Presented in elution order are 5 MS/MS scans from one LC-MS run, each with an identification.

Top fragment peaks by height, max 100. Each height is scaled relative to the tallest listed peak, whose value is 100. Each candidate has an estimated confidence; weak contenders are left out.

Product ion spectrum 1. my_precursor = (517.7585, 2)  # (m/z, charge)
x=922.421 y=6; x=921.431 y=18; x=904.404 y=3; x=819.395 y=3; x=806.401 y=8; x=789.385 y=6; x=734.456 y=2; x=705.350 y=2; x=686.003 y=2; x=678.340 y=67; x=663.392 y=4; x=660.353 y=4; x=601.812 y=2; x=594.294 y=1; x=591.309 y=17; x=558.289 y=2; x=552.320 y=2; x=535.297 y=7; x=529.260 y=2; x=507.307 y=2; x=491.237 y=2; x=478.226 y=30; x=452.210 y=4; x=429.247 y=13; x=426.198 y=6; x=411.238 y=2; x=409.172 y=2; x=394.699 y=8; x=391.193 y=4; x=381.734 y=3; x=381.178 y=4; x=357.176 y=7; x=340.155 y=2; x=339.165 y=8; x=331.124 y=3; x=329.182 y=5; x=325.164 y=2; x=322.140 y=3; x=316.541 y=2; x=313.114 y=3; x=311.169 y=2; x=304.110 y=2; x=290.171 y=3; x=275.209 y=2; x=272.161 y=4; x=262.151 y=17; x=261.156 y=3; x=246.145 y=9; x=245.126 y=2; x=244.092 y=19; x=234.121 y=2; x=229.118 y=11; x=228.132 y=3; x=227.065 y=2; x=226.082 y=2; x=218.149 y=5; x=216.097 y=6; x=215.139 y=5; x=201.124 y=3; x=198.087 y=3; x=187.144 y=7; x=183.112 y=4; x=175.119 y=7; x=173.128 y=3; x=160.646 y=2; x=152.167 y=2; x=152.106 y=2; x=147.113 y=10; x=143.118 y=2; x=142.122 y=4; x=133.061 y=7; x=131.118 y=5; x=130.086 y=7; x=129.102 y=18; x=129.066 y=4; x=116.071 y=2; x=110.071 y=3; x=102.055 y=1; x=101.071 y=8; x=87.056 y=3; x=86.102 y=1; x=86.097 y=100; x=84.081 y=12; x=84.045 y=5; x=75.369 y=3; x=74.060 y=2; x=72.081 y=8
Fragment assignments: 175.119 y1 +R, 262.151 y2 +S, 391.193 y3 +E, 478.226 y4 +S, 591.309 y5 +L, 678.340 y6 +S, 806.401 y7 +Q, 921.431 y8 +N(deam), 229.118 b2 +LN(deam), 357.176 b3 +Q, 245.126 y2-17, 394.699 y7-18^2, 904.404 y8-17, 452.210 y8-18^2, 339.165 b3-18, 426.198 b4-18, 201.124 a2, 329.182 a3, 198.087 int(QS-18), 216.097 int(QS), 244.092 int(N(deam)Q), 313.114 int(N(deam)QS-18), 331.124 int(N(deam)QS), 84.045 immonium E-18, 86.097 immonium L/I, 101.071 immonium Q, 102.055 immonium E
ID: LN(deam)QSLSESR, probability 99%
Precursor mass error: -1.5 ppm | Cleavages seen: 8 of 8 | Stretches of unproven order: none

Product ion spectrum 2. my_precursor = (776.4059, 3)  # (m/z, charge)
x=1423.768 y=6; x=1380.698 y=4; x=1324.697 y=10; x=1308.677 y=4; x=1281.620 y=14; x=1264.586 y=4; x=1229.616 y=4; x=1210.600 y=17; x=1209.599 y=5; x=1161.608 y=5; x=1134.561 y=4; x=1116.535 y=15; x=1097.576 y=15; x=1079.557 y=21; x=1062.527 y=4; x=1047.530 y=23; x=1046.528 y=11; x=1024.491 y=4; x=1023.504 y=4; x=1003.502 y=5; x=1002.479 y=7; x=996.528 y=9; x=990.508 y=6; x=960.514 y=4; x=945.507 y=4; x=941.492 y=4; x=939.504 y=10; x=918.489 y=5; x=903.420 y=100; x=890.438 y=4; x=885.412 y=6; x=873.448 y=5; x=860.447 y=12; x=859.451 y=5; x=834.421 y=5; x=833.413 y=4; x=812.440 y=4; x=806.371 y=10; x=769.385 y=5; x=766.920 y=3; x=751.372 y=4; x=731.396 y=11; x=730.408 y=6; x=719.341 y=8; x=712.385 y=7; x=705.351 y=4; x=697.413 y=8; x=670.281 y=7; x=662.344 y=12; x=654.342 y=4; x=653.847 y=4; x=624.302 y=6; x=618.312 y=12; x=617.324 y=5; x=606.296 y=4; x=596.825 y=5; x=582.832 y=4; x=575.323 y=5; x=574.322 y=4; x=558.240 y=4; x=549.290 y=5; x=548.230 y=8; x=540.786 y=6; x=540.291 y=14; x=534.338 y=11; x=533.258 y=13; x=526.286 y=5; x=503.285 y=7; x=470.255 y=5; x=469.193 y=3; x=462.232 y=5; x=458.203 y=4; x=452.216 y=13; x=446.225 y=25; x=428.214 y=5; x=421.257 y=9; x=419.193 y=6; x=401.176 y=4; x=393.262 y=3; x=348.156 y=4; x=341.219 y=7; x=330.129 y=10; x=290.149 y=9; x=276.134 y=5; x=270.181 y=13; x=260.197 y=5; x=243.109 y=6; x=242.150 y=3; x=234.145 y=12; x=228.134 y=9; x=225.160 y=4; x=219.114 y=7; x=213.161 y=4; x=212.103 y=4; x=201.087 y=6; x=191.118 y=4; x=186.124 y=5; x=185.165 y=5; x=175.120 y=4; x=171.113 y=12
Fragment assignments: 234.145 y2 +SK, 446.225 y4 +PD, 533.258 y5 +S, 719.341 y6 +W, 806.371 y7 +S, 903.420 y8 +P, 452.216 y8^2, 1002.479 y9 +V, 1116.535 y10 +N, 1229.616 y11 +I, 705.351 y20^3, 213.161 b2 +VL, 421.257 b4 +AH, 534.338 b5 +I, 697.413 b6 +Y, 939.504 b9 +GGQ, 470.255 b9^2, 996.528 b10 +G, 1097.576 b11 +T, 549.290 b11^2, 1324.697 b13 +IN, 1423.768 b14 +V, 712.385 b14^2, 428.214 y4-18, 885.412 y8-18, 1079.557 b11-18, 540.291 b11-18^2, 540.786 b11-17^2, 596.825 b12-18^2, 653.847 b13-18^2, 654.342 b13-17^2, 185.165 a2, 393.262 a4, 228.134 int(IN), 243.109 int(GGQ), 458.203 int(PSWS), 670.281 int(PSWSPD)
ID: VLAHIYGGQGTINVPSWSPDSK with an M+1 precursor, probability 99%
Cleavages seen: 15 of 21 | Stretches of unproven order: V1-L2, A3-H4, G7-Q9, P19-D20, S21-K22

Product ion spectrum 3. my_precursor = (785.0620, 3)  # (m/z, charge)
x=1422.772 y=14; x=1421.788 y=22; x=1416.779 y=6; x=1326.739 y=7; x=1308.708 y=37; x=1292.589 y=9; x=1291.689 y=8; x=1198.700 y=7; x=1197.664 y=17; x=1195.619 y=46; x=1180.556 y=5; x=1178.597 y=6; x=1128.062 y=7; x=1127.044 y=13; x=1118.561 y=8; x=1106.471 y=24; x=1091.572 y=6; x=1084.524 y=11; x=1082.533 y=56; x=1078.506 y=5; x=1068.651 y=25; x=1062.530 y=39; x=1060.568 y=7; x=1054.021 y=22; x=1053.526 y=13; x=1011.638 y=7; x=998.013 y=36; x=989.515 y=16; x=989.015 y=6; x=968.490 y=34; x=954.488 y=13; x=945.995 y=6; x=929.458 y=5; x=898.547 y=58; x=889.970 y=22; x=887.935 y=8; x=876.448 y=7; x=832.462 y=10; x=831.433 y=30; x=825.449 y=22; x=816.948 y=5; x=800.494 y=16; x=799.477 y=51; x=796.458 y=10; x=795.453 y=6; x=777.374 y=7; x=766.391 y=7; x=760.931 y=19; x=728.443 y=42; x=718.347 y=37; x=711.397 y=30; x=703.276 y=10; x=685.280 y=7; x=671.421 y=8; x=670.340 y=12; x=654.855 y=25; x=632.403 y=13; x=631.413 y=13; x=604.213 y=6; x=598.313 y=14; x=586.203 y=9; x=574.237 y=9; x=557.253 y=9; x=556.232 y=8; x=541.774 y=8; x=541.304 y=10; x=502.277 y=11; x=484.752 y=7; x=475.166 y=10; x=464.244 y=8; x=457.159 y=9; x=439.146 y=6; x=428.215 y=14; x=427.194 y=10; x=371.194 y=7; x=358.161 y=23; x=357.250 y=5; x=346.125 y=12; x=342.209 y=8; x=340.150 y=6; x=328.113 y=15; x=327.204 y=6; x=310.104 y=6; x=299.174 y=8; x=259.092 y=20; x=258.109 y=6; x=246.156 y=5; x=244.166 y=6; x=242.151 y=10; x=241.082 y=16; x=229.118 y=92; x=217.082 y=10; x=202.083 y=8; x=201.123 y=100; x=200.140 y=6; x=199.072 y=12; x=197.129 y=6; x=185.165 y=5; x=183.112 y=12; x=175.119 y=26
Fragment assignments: 175.119 y1 +R, 246.156 y2 +A, 502.277 y4 +QQ, 718.347 y6 +SE, 831.433 y7 +L, 968.490 y8 +H, 484.752 y8^2, 1082.533 y9 +N, 541.774 y9^2, 1195.619 y10 +L, 598.313 y10^2, 1308.708 y11 +L, 654.855 y11^2, 1421.788 y12 +I, 711.397 y12^2, 760.931 y13^2 +V, 825.449 y14^2 +E, 889.970 y15^2 +E, 954.488 y16^2 +E, 998.013 y17^2 +S, 1062.530 y18^2 +E, 1127.044 y19^2 +E, 229.118 b2 +VE, 358.161 b3 +E, 574.237 b5 +SE, 703.276 b6 +E, 1054.021 b18^2, 1178.597 y10-17, 1291.689 y11-17, 816.948 y14-17^2, 989.015 y17-18^2, 1053.526 y18-18^2, 340.150 b3-18, 556.232 b5-18, 201.123 a2, 199.072 int(ES-18), 217.082 int(ES), 241.082 int(EE-18), 258.109 int(EQ), 259.092 int(EE), 328.113 int(EES-18), 346.125 int(EES), 475.166 int(EESE), 989.515 y17-18^2 isotope
ID: VEESEEEVILLNHLSEQQAR with an M+1 precursor, probability 99%
Cleavages seen: 17 of 19 | Stretches of unproven order: S15-E16

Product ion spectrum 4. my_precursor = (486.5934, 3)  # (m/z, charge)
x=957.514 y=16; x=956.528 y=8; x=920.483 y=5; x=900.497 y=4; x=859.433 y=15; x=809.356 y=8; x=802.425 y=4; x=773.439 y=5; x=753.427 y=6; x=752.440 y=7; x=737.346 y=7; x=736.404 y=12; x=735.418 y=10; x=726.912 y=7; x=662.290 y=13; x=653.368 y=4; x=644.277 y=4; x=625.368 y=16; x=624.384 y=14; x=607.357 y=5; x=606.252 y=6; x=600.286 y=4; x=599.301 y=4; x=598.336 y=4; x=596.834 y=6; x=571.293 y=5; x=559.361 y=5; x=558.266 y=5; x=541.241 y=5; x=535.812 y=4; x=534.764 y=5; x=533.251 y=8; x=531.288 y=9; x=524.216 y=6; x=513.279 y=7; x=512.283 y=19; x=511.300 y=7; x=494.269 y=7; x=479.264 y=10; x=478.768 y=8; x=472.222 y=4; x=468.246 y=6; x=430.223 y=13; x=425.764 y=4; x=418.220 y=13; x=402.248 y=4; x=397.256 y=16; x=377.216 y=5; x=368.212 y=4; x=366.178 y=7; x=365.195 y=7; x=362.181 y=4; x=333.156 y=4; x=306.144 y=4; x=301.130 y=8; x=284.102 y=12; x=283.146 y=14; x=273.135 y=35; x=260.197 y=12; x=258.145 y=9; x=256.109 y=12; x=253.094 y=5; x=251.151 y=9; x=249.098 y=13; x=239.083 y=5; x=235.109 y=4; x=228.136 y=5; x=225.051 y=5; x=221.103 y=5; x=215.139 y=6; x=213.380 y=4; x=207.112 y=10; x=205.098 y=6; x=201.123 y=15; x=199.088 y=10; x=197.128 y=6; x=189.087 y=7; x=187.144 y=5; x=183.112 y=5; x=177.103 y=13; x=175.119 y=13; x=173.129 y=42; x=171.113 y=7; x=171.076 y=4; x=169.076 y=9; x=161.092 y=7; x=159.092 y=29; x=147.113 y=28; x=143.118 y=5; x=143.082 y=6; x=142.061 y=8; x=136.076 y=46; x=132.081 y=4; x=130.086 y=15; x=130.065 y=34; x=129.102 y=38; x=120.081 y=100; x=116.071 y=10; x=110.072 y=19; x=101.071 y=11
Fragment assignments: 147.113 y1 +K, 260.197 y2 +I, 397.256 y3 +H, 512.283 y4 +N(deam), 625.368 y5 +I, 753.427 y6 +Q, 377.216 y6^2, 900.497 y7 +F, 957.514 y8 +G, 479.264 y8^2, 301.130 b2 +NW, 558.266 b5 +SLG, 129.102 y1-18, 130.086 y1-17, 494.269 y4-18, 736.404 y6-17, 284.102 b2-17, 541.241 b5-17, 273.135 a2, 258.145 int(SLG), 333.156 int(GFQ), 366.178 int(IN(deam)H), 101.071 immonium Q, 110.072 immonium H, 120.081 immonium F, 159.092 immonium W
ID: NWSLGFQIN(deam)HIK, probability 85% or NWSLGFQ(deam)INHIK, probability 5%
Precursor mass error: +8.3 ppm | Cleavages seen: 9 of 11 | Stretches of unproven order: N1-W2, S3-L4

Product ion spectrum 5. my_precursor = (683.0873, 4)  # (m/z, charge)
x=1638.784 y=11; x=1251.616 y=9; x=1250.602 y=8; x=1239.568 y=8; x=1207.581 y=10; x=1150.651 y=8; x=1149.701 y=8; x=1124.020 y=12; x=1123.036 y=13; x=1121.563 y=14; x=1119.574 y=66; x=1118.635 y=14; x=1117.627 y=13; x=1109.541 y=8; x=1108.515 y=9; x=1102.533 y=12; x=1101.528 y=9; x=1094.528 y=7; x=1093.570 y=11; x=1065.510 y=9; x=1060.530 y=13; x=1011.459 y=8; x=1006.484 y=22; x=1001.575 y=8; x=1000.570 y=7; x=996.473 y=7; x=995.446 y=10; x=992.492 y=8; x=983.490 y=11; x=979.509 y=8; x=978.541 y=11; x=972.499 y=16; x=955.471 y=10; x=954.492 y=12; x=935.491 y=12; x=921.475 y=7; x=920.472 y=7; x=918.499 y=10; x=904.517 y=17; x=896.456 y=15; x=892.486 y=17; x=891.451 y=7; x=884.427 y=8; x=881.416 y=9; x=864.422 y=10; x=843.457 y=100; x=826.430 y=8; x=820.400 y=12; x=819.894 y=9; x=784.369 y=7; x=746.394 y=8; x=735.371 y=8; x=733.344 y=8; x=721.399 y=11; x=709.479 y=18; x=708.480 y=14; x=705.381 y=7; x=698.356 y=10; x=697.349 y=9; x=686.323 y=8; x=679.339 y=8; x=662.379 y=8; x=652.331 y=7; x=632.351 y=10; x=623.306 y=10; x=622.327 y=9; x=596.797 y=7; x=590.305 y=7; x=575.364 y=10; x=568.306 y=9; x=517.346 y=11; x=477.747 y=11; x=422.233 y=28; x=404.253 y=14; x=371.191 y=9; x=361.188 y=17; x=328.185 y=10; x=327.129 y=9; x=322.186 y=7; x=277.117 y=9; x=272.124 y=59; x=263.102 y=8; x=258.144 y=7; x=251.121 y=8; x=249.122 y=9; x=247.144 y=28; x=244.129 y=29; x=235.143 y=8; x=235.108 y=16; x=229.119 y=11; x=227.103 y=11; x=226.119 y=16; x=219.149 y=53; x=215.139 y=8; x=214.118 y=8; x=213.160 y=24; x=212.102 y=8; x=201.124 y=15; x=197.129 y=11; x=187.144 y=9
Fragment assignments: 404.253 y3 +KEK, 632.351 y5 +DL, 746.394 y6 +N, 843.457 y7 +P, 422.233 y7^2, 972.499 y8 +E, 1119.574 y9 +F, 1250.602 y10 +M, 1638.784 y14, 819.894 y14^2, 1065.510 y18^2, 1123.036 y19^2 +D, 272.124 b3 +DGV, 371.191 b4 +V, 258.144 y2-18, 826.430 y7-17, 954.492 y8-18, 955.471 y8-17, 477.747 y8-18^2, 1102.533 y9-17, 244.129 a3, 226.119 int(PAG), 327.129 int(PND), 328.185 int(VLD), 568.306 int(PNDLK), 697.349 int(PNDLKE), 698.356 int(PNDLKE) isotope, 820.400 y14^2 isotope
ID: DGVVLDFTDKPAGYMFEPNDLKEK with an M+1 precursor, probability 99%
Cleavages seen: 12 of 23 | Stretches of unproven order: D1-V3, F7-K10, P11-Y14, D20-L21, K22-K24

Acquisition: Sample species: Maribacter sp. MAR_2009_72. The digesting enzyme was trypsin. Acquisition: HCD on Q Exactive HF.